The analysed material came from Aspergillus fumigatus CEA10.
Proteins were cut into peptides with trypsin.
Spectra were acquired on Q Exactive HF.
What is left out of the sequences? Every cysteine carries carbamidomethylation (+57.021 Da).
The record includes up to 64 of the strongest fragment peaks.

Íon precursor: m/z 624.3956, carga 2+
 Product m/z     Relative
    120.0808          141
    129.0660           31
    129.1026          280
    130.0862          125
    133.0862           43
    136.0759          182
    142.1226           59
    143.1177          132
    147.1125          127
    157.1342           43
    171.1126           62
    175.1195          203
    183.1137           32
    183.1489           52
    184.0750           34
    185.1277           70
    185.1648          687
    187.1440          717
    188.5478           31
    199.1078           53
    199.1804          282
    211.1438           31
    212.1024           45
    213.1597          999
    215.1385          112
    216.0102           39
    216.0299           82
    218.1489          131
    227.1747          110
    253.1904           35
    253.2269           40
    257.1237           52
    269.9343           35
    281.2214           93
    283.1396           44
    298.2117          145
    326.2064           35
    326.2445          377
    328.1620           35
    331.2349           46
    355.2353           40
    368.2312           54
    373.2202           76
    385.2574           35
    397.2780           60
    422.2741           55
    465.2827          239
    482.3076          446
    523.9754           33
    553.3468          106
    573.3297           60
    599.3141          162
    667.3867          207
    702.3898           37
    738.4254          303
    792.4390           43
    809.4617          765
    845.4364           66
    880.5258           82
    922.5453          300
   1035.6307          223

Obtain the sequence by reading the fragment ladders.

Neutral mass 1246.777 Da (precursor m/z 624.3956, 2+).

Start at 19.018 (water plus a proton) and follow the y series from the C-terminus:
y1 175.1195: +156.1017 = R
y3 385.2574: +210.1379 = tentatively L/I + P, order unknown
y4 482.3076: +97.0502 = P
y5 553.3468: +71.0392 = A
y6 667.3867: +114.0399 = N
y7 738.4254: +71.0387 = A
y8 809.4617: +71.0363 = A
y9 922.5453: +113.0836 = L/I
y10 1035.6307: +113.0854 = L/I
From the last y ion up to MH+: 212.15 = tentatively L/I + V, order unknown

With a proton (1.007) as the starting point, the b ladder from the N-terminus reads:
b2 213.1597: +212.1524 = tentatively L/I + V, order unknown
b3 326.2445: +113.0848 = L/I

Partial sequence: {212.1524}LLAANAP{210.1379}R. Any L could be I.

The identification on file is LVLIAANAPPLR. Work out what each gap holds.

212.1524 = LV (calculated 212.152)
210.1379 = PL (calculated 210.137)
Whole peptide: calculated 1246.776 Da, measured 1246.777.

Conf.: 99%
Fragment assignments: 213.1597 b2; 809.4617 y8; 185.1648 a2; 482.3076 y4; 326.2445 b3; 738.4254 y7; 922.5453 y9; 199.1804 int. LI-CO; 465.2827 y4-NH3; 1035.6307 y10; 667.3867 y6; 175.1195 y1; 298.2117 int. LIA; 227.1747 int. LI; 553.3468 y5; 185.1277 int. IA; 397.2780 int. VLIA; 368.2312 y3-NH3; 183.1489 int. PL-CO; 257.1237 int. AAN; 283.1396 int. NAP; 792.4390 y8-NH3; 157.1342 int. IA-CO; 328.1620 int. AANA; 385.2574 y3; 211.1438 int. PL